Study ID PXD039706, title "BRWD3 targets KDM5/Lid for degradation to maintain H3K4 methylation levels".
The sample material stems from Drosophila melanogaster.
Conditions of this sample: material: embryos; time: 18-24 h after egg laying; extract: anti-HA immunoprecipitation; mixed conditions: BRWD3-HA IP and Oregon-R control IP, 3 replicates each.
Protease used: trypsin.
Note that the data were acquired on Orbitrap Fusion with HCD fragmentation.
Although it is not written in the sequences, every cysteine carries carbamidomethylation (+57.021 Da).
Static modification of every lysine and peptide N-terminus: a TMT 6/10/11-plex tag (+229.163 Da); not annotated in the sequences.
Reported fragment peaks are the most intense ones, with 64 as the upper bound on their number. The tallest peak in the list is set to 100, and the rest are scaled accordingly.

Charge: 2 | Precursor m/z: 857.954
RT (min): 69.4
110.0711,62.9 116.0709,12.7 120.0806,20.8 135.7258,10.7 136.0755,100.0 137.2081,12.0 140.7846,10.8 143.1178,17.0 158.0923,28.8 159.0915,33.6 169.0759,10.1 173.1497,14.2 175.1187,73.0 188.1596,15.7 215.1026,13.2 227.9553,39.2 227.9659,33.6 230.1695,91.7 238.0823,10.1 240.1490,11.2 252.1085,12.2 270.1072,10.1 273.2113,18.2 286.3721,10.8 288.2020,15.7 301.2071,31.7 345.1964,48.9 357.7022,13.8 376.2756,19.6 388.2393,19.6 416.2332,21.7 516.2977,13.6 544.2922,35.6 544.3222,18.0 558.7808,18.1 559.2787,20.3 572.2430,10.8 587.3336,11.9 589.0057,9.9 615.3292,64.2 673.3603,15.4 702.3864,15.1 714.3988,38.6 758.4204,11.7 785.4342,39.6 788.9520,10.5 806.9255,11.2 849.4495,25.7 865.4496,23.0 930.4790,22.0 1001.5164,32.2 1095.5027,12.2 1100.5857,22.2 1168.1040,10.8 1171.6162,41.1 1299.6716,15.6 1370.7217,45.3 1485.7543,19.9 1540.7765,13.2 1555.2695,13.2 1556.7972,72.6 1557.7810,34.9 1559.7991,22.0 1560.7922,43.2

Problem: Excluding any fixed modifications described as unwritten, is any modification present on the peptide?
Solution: None.

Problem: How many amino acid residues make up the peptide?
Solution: The peptide has 13 residues.

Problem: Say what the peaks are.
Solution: [(175.1187, "y1 +R"), (288.2020, "y2 +L"), (544.3222, "y4 +QQ"), (673.3603, "y5 +E"), (930.4790, "y7 +AW"), (1001.5164, "y8 +A"), (1100.5857, "y9 +V"), (1370.7217, "y12 +AQA"), (345.1964, "b1 +D"), (416.2332, "b2 +A"), (544.2922, "b3 +Q"), (615.3292, "b4 +A"), (714.3988, "b5 +V"), (785.4342, "b6 +A"), (158.0923, "y1-NH3"), (388.2393, "a2"), (516.2977, "a3"), (587.3336, "a4"), (849.4495, "parent-NH3²⁺"), (572.2430, "internal WEQQ"), (159.0915, "immonium W"), (230.1695, "intact tag")]

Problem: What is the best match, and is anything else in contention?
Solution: DAQAVAAWEQQLR
Match confidence: 0.99
Other contenders: none close

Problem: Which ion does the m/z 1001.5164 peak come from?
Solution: m/z 1001.5164 = y8; the last 8 residues (AAWEQQLR), charge 1+.

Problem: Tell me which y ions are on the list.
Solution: y1, y2, y4, y5, y7, y8, y9 and y12.

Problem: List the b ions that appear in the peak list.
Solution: b1, b2, b3, b4, b5 and b6.